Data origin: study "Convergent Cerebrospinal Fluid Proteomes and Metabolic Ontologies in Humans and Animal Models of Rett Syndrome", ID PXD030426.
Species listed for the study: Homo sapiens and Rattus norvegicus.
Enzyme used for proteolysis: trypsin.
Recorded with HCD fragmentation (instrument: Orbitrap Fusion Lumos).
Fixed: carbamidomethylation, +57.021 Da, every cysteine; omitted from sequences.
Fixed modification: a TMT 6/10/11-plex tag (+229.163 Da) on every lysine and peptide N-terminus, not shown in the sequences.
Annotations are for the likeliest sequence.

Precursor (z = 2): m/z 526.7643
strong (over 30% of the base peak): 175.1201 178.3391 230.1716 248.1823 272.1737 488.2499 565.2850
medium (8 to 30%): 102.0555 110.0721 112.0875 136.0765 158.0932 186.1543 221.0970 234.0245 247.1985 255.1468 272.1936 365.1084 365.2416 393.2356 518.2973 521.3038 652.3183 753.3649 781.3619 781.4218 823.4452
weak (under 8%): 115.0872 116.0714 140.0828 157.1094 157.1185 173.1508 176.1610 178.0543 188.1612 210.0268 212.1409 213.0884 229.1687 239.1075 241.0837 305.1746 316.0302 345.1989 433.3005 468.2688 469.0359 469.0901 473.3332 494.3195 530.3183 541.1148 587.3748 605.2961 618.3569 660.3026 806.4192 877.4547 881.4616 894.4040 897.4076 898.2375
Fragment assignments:
175.1201 → y1+ +R
272.1737 → y2+ +P
488.2499 → y4+ +SE
660.3026 → y6+ +GN(+0.98)
393.2356 → b1+ +Y
565.2850 → b3+ +GN(+0.98)
652.3183 → b4+ +S
781.3619 → b5+ +E
157.1094 → y1-H2O+
158.0932 → y1-NH3+
255.1468 → y2-NH3+
365.2416 → a1+
753.3649 → a5+
102.0555 → imm(E)
112.0875 → imm(R-NH3)
136.0765 → imm(Y)
230.1716 → intact tag
Ranked matches:
1) YGN(+0.98)SEPR | 0.98
Theoretical neutral mass: 1051.5137 Da
Precursor mass error: +0.3 ppm
Share of listed intensity explained: 49%
Precursor neutral mass: 1051.514 Da
Stretches of unproven order: G2-N3